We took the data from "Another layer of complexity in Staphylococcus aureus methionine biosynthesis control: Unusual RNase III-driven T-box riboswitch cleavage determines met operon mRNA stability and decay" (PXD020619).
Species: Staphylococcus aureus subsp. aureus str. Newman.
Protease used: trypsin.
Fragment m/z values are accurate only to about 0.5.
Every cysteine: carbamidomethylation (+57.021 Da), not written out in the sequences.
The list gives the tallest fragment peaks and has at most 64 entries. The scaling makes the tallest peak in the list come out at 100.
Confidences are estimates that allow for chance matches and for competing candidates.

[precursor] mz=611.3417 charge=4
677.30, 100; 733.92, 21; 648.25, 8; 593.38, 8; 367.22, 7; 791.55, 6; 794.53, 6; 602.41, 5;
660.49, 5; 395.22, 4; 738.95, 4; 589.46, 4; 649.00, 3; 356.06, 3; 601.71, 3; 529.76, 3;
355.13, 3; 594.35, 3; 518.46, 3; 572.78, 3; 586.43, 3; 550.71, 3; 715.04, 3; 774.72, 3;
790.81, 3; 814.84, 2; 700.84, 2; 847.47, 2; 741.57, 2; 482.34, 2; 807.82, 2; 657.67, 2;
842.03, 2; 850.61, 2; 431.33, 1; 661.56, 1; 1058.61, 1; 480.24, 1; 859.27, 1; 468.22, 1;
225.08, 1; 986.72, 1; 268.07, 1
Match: AITHILTSKM[+15.9949]IKEAVCQLEIK
Certainty: strong, 90%
Formula: C107H188N28O32S2; Share of listed intensity explained: 45%; Backbone bonds with an ion: 1 of 20; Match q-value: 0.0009
Explained peaks:
ion	m/z
a4	395.22
b12++	677.30
y13-H2O++	794.53